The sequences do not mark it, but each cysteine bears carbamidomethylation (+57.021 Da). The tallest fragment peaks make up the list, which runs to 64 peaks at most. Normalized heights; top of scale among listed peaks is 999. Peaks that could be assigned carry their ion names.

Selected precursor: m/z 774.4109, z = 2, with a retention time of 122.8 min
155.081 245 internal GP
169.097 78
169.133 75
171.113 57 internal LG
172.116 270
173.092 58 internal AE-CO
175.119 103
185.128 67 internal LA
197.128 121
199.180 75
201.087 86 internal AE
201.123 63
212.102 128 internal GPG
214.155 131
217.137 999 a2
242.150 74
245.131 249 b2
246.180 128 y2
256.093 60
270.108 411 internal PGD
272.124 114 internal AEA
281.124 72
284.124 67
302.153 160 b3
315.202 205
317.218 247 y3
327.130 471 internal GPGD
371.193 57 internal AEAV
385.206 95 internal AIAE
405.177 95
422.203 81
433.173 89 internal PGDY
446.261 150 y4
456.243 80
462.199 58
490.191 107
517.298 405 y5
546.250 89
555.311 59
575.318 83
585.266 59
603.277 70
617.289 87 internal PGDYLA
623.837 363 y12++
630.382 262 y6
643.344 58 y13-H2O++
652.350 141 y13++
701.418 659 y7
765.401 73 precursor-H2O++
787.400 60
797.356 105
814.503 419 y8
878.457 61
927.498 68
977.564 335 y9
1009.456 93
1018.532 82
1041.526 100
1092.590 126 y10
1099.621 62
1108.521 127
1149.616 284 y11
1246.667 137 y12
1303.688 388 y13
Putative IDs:
1. MLGPGDYLAIAEAVK - 99%
Mods: none
Bonds covered: 12 of 14
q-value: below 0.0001
Observed mass: 1546.807 Da

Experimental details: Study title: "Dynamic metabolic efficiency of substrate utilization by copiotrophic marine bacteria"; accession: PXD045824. The study covers Alteromonas macleodii and Ruegeria pomeroyi DSS-3. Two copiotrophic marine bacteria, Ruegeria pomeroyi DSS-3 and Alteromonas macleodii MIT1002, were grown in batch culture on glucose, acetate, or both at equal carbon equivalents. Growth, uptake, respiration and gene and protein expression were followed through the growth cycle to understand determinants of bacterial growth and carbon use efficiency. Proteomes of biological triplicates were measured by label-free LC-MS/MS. The sample: strain: DSS-3; material: cells; medium: acetate. Protease: trypsin. Data acquired on Orbitrap Fusion.